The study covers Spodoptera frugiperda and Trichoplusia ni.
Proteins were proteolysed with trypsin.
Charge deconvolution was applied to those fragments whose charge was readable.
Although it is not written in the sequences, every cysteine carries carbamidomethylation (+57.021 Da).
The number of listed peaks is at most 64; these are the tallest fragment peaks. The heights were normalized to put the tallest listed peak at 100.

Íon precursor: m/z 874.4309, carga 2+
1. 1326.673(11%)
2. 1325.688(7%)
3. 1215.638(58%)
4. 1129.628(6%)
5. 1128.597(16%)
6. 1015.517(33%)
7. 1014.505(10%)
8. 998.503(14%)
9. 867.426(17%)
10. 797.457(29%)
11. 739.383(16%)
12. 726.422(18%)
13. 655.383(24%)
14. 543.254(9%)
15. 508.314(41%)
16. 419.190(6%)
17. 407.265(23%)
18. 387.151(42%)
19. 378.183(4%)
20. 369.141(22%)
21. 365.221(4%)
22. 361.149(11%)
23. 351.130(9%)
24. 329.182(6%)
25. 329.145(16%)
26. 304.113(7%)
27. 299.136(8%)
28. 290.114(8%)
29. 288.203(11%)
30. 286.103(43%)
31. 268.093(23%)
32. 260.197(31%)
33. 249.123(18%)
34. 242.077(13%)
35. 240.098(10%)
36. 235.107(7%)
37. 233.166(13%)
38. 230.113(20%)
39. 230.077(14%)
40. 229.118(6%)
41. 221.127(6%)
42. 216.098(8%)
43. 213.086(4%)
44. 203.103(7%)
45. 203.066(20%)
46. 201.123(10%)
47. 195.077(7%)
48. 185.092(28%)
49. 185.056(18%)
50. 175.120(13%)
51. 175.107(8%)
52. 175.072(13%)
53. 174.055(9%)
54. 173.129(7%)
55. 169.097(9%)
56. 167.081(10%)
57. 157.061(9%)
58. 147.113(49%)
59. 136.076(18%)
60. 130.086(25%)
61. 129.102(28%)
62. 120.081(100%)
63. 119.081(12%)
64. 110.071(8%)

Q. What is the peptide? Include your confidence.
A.
  DSTTQSLW(diox)AAFTFLK [90%]

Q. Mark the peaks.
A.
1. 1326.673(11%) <y11-NH3>
2. 1325.688(7%) <y11-H2O>
3. 1215.638(58%) <y10>
4. 1129.628(6%) <?>
5. 1128.597(16%) <y9>
6. 1015.517(33%) <y8>
7. 1014.505(10%) <?>
8. 998.503(14%) <y8-NH3>
9. 867.426(17%) <?>
10. 797.457(29%) <y7>
11. 739.383(16%) <?>
12. 726.422(18%) <y6>
13. 655.383(24%) <y5>
14. 543.254(9%) <?>
15. 508.314(41%) <y4>
16. 419.190(6%) <int SLW(diox)>
17. 407.265(23%) <y3>
18. 387.151(42%) <b4-H2O>
19. 378.183(4%) <?>
20. 369.141(22%) <?>
21. 365.221(4%) <?>
22. 361.149(11%) <int W(diox)AA>
23. 351.130(9%) <?>
24. 329.182(6%) <int QSL>
25. 329.145(16%) <?>
26. 304.113(7%) <b3>
27. 299.136(8%) <?>
28. 290.114(8%) <int W(diox)A>
29. 288.203(11%) <?>
30. 286.103(43%) <b3-H2O>
31. 268.093(23%) <?>
32. 260.197(31%) <y2>
33. 249.123(18%) <int FT>
34. 242.077(13%) <?>
35. 240.098(10%) <?>
36. 235.107(7%) <?>
37. 233.166(13%) <?>
38. 230.113(20%) <int TQ>
39. 230.077(14%) <?>
40. 229.118(6%) <?>
41. 221.127(6%) <int FT-CO>
42. 216.098(8%) <int QS>
43. 213.086(4%) <?>
44. 203.103(7%) <int TT>
45. 203.066(20%) <b2>
46. 201.123(10%) <int SL>
47. 195.077(7%) <?>
48. 185.092(28%) <int TT-H2O>
49. 185.056(18%) <b2-H2O>
50. 175.120(13%) <?>
51. 175.107(8%) <int TT-CO>
52. 175.072(13%) <a2>
53. 174.055(9%) <?>
54. 173.129(7%) <int SL-CO>
55. 169.097(9%) <?>
56. 167.081(10%) <?>
57. 157.061(9%) <?>
58. 147.113(49%) <y1>
59. 136.076(18%) <?>
60. 130.086(25%) <y1-NH3>
61. 129.102(28%) <y1-H2O>
62. 120.081(100%) <imm. F>
63. 119.081(12%) <?>
64. 110.071(8%) <?>

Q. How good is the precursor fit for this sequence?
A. The calculated value is m/z 874.4305, and the resulting error is +0.4 ppm.

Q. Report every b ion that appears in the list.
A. b2 and b3.

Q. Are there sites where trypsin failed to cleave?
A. None present.